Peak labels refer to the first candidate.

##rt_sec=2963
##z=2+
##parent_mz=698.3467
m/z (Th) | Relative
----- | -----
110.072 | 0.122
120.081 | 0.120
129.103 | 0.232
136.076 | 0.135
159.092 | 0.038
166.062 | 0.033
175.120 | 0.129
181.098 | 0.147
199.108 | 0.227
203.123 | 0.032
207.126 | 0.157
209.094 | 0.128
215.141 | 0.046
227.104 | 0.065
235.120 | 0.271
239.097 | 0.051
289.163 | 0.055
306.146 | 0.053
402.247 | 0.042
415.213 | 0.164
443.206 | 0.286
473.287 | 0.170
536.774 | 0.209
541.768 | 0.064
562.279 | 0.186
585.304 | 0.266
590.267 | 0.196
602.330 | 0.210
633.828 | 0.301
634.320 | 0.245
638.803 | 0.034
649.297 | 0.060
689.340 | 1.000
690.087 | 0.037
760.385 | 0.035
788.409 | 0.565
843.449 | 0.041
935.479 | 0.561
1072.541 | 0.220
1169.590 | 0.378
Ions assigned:
mz,ion
175.120,y(1)
289.163,y(3)
402.247,y(4)
473.287,y(5)
602.330,y(6)
788.409,y(7)
935.479,y(8)
1072.541,y(9)
536.774,y(9)++
1169.590,y(10)
585.304,y(10)++
633.828,y(11)++
227.104,b(2)
209.094,b(2)-H2O
306.146,b(3)-H2O
443.206,b(4)-H2O
199.108,a(2)
689.340,prec-H2O++
207.126,internal PH-CO
235.120,internal PH
110.072,immonium H
120.081,immonium F
159.092,immonium W
ID: EPPHFWEALGGR
Certainty: secure, 99%
Competing matches: none found
Modifications: none
Calculated mass: 1394.6731 Da
Precursor error: +4.1 ppm
Explained intensity: 76%
Organism: Homo sapiens
Precursor neutral mass: 1394.679 Da
Order taken from the database: none

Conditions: Taxonomy: Homo sapiens. Fragmentation was carried out by HCD.